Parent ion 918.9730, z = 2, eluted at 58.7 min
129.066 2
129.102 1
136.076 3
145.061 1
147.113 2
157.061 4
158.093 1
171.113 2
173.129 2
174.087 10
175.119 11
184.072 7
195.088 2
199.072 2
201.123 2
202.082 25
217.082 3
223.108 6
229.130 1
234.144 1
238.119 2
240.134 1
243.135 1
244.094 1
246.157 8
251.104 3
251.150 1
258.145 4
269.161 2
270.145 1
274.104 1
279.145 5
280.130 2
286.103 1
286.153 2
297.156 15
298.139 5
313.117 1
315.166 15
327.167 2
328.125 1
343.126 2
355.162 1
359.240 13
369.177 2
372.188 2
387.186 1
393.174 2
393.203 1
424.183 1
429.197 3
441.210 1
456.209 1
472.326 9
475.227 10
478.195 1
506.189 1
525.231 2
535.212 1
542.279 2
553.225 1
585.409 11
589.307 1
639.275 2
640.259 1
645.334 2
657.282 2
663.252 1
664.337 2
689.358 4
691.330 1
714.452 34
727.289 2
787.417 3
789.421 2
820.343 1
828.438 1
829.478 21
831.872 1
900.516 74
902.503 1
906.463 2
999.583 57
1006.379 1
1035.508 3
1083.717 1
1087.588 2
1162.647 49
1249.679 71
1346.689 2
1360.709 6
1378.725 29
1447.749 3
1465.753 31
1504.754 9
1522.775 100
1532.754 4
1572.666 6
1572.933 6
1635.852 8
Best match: NSIGSESYVADEIIIAR 99%
Molecular formula: C79H129N21O29; Bond coverage: 15 of 16; Stretches of unproven order: N1-S2
Assigned peaks:
imm. Y: 136.08
internal GS: 145.06
y1-NH3: 158.09
internal IG: 171.11
internal SI-CO: 173.13
a2: 174.09
y1: 175.12
b2-H2O: 184.07
internal SE-H2O: 199.07
internal SI: 201.12
b2: 202.08
internal SE: 217.08
internal SY-CO: 223.11
y2-NH3: 229.13
internal SIG-H2O: 240.13
internal EI: 243.14
y2: 246.16
internal SY: 251.10
internal SIG: 258.15
internal GSE: 274.10
b3-H2O: 297.16
b3-NH3: 298.14
b3: 315.17
b4-NH3: 355.16
y3: 359.24
b4: 372.19
internal IGSE: 387.19
internal ADEI: 429.20
b5-H2O: 441.21
y4: 472.33
y5: 585.41
b7-H2O: 657.28
y6: 714.45
b8-H2O: 820.34
y7: 829.48
y8: 900.52
y9: 999.58
y10: 1162.65
y11: 1249.68
y12-H2O: 1360.71
y12: 1378.73
y13-H2O: 1447.75
y13: 1465.75
y14-H2O: 1504.75
y14: 1522.78
y15: 1635.85

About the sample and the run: Organism of origin: Schistosoma mansoni. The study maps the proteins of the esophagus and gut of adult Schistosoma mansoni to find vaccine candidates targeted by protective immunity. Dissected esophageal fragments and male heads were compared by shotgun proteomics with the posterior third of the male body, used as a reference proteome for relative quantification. Recorded for this sample: material: esophageal fragment; time: adult, 45 days after mouse infection. Proteins were digested with trypsin.